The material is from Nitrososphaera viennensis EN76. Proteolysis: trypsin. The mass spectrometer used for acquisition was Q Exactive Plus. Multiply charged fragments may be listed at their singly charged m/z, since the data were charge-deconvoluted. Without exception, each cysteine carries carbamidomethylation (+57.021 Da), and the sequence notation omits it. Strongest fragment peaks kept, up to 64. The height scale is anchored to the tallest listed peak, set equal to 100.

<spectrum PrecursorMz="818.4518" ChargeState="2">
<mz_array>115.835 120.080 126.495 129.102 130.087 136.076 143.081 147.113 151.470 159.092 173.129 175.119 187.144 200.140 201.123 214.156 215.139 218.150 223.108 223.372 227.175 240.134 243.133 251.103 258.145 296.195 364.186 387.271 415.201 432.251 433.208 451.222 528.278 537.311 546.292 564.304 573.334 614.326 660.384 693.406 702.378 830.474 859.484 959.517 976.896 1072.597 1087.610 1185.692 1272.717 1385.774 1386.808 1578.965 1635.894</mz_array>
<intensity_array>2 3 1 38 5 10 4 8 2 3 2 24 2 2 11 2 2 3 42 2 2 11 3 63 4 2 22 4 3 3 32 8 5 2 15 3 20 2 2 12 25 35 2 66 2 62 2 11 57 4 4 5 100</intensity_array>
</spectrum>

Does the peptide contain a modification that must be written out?
No modification to report.

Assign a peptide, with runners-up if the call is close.
SYLSLLEKEGELVR (prob. 0.99)

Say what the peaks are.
{"1635.89": "p", "959.52": "y8", "251.10": "b2", "1072.60": "y9", "1272.72": "y11", "223.11": "a2", "830.47": "y7", "433.21": "b4-H2O", "702.38": "y6", "175.12": "y1", "364.19": "b3", "573.33": "y5", "546.29": "b5-H2O", "693.41": "y12++", "240.13": "internal EK-H2O", "1185.69": "y10", "201.12": "internal LS", "136.08": "immonium Y", "451.22": "b4", "258.15": "internal EK", "387.27": "y3", "564.30": "b5", "243.13": "internal LE", "173.13": "internal LS-CO", "227.18": "internal LL", "215.14": "internal LE-CO"}

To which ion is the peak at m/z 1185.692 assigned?
That's y10 at m/z 1185.692, in other words the last 10 residues (LLEKEGELVR), charge 1+.